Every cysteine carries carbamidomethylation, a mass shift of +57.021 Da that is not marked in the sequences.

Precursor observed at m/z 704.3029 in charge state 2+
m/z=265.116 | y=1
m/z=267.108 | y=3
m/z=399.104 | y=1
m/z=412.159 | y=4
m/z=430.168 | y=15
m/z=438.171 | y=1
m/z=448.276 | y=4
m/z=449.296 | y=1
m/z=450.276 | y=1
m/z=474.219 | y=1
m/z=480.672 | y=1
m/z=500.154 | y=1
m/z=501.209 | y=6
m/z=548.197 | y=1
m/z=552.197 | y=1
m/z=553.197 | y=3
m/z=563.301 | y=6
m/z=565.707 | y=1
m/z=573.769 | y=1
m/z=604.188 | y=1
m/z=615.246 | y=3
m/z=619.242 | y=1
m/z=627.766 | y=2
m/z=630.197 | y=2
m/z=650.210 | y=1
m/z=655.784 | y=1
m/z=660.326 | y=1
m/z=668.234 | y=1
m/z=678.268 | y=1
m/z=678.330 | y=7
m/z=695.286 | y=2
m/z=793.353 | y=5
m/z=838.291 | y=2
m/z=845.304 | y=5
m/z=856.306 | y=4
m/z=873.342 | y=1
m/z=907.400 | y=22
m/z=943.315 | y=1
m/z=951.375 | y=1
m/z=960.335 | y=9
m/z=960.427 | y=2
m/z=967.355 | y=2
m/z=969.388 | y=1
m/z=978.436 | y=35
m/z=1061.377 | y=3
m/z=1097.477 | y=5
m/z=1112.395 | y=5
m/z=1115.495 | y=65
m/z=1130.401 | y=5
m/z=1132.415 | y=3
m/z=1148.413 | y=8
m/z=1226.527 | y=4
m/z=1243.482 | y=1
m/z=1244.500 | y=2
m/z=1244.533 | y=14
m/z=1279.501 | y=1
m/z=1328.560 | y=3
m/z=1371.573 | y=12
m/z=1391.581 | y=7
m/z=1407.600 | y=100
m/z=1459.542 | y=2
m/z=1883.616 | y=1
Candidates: {"YEHANDDDTSLK": "firm, 99%"}
Mods: none
Formula: C58H86N16O25
Calculated mass: 1406.5950 Da
Error: -2.7 ppm
Share of listed intensity explained: 82%
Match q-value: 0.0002
Source protein: Pyridoxal-dependent decarboxylase domain-containing protein 1 (Pdxdc1, Q99K01)
Species: Mus musculus
Measured neutral mass: 1406.591 Da
Residues the ladder does not order: L11-K12
Annotated peaks: {"265.12": "a2", "267.11": "internal EH", "412.16": "b3-H2O", "430.17": "b3", "438.17": "internal HAND", "448.28": "y4", "480.67": "b8^2+", "501.21": "b4", "563.30": "y5", "565.71": "b10-H2O^2+", "615.25": "b5", "660.33": "y6-H2O", "678.33": "y6", "793.35": "y7", "845.30": "b7", "907.40": "y8", "943.32": "b8-NH3", "960.34": "b8", "960.43": "y9-H2O", "978.44": "y9", "1061.38": "b9", "1097.48": "y10-H2O", "1115.50": "y10", "1130.40": "b10-H2O", "1148.41": "b10", "1226.53": "y11-H2O", "1243.48": "b11-H2O", "1244.53": "y11", "1407.60": "precursor"}

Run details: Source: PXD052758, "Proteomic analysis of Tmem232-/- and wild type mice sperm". This one is from Mus musculus. Conditions of this sample: material: sperm from caudal epididymis; time: 8 weeks old; multiplexed genotypes: Tmem232 knockout and wild type. Enzyme: trypsin. Which instrument? timsTOF Pro. Charge deconvolution was applied to those fragments whose charge was readable.